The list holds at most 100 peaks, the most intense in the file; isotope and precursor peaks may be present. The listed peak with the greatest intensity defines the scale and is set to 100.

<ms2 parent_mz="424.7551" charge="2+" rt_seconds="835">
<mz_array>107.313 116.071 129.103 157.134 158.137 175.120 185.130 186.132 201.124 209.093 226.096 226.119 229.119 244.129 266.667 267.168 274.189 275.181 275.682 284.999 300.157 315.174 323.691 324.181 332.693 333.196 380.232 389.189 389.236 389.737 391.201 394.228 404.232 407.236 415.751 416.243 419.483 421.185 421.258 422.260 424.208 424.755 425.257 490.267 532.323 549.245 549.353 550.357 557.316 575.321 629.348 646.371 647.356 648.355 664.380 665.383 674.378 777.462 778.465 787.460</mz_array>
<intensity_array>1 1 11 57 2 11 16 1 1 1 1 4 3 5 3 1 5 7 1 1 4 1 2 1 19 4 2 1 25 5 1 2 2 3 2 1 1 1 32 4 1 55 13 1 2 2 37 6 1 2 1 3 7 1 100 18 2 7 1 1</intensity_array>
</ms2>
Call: ALDKFVR
Probability: 0.99
Formula: C39H65N11O10
Mass error: +4.8 ppm
Share of listed intensity explained: 93%
Protein: OmpA family protein (DVU_1422, Q72C62)
Taxon: Nitratidesulfovibrio vulgaris
Observed mass: 847.496 Da
Fragment assignments:
m/z 664.380: y(5)
m/z 157.134: a(2)
m/z 424.755: prec++
m/z 549.353: y(4)
m/z 421.258: y(3)
m/z 389.236: y(6)++
m/z 332.693: y(5)++
m/z 665.383: y(5) 13C
m/z 185.130: b(2)
m/z 425.257: prec++ 13C
m/z 175.120: y(1)
m/z 275.181: y(4)++
m/z 777.462: y(6)
m/z 647.356: y(5)-NH3
m/z 550.357: y(4) 13C
m/z 274.189: y(2)
m/z 389.737: y(6)++ 13C
m/z 244.129: int. DK
m/z 300.157: b(3)
m/z 422.260: y(3) 13C
m/z 333.196: y(5)++ 13C
m/z 266.667: y(4)-NH3++
m/z 646.371: y(5)-H2O
m/z 229.119: int. LD
m/z 415.751: prec-H2O++
m/z 158.137: a(2) 13C
m/z 532.323: y(4)-NH3
m/z 380.232: y(6)-H2O++
m/z 323.691: y(5)-H2O++
m/z 404.232: y(3)-NH3
m/z 575.321: b(5)
m/z 778.465: y(6) 13C
m/z 391.201: int. DKF
m/z 186.132: b(2) 13C
m/z 324.181: y(5)-NH3++
m/z 275.682: y(4)++ 13C
m/z 648.355: y(5)-NH3 13C
m/z 201.124: int. LD-CO
m/z 416.243: prec-NH3++
m/z 490.267: int. DKFV
m/z 267.168: y(4)-NH3++ 13C
m/z 557.316: b(5)-H2O

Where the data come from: Organisms in this study: Nitratidesulfovibrio vulgaris str. Hildenborough and Methanococcus maripaludis S2. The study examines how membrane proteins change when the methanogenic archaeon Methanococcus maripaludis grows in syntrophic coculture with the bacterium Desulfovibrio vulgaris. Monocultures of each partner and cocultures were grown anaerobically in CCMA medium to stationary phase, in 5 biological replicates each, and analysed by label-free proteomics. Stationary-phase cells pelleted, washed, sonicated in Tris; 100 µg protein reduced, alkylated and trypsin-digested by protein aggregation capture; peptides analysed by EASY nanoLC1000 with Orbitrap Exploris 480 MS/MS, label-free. Recorded for this sample: material: whole cells; medium: CCMA medium, anaerobic, 37 °C; time: stationary phase. The proteins had been digested by trypsin. Run on Orbitrap Exploris 480, fragmented with HCD.